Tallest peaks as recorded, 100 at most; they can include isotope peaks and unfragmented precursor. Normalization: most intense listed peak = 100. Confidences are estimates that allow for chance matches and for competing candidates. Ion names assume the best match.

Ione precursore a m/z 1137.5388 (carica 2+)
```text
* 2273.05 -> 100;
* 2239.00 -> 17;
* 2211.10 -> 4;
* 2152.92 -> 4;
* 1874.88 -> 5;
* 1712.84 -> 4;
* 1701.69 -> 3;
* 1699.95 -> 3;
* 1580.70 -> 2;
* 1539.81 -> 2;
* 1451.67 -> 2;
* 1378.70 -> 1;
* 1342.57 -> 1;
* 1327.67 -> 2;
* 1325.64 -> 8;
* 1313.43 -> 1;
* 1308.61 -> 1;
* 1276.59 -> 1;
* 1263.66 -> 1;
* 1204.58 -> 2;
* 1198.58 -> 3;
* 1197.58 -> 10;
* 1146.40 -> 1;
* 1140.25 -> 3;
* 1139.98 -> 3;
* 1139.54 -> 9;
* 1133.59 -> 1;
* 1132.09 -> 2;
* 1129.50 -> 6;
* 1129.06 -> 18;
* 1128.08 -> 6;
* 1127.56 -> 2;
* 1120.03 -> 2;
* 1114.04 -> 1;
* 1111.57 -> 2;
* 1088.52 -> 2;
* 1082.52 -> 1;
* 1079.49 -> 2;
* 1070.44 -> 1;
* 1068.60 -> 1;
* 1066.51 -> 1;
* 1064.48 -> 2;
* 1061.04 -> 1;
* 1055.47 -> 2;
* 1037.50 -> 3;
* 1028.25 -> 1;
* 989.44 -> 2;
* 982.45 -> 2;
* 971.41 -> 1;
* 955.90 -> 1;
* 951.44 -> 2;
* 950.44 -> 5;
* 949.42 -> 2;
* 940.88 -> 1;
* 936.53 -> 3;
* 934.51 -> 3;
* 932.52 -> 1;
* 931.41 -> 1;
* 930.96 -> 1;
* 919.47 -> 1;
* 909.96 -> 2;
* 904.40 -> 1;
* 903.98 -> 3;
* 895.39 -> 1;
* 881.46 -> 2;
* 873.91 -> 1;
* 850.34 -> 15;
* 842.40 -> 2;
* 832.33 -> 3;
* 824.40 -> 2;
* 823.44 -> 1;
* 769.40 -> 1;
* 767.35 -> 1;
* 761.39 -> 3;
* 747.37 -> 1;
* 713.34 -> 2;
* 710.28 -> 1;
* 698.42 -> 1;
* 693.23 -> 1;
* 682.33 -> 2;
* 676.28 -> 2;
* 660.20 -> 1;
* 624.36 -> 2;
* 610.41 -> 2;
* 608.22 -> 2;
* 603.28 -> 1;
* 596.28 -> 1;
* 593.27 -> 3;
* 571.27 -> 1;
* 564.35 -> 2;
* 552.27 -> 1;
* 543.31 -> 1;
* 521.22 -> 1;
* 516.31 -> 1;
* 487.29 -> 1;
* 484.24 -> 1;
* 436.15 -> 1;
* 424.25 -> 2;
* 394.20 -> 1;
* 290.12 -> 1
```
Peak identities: 564.35 y4 | 936.53 y8 | 1197.58 y11 | 1325.64 y12 | 769.40 y14^2 | 850.34 b7 | 949.42 b8 | 919.47 y8-NH3 | 1066.51 y9-NH3 | 1133.59 y11-CH4SO | 1308.61 y12-NH3 | 1064.48 y19-NH3^2 | 832.33 b7-H2O | 931.41 b8-H2O | 1198.58 y11 isotope
Proposed peptide: EEAEDYLVQGGM(ox)SDGLYLLR
Certainty: 90%
Modifications: oxidation on M12
Monoisotopic mass: 2273.0522 Da
Error: +4.8 ppm
Cleavages seen: 6 of 19
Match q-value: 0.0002
Protein: Tyrosine-protein kinase SYK (SYK, P43405)
Protein's organism: Homo sapiens

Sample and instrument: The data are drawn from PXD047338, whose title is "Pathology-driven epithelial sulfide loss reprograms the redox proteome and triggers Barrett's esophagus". Sampled organism(s): Homo sapiens. Conditions of this sample: material: esophageal biopsy. Proteolysis was carried out with trypsin. The spectra were recorded on timsTOF Pro 2.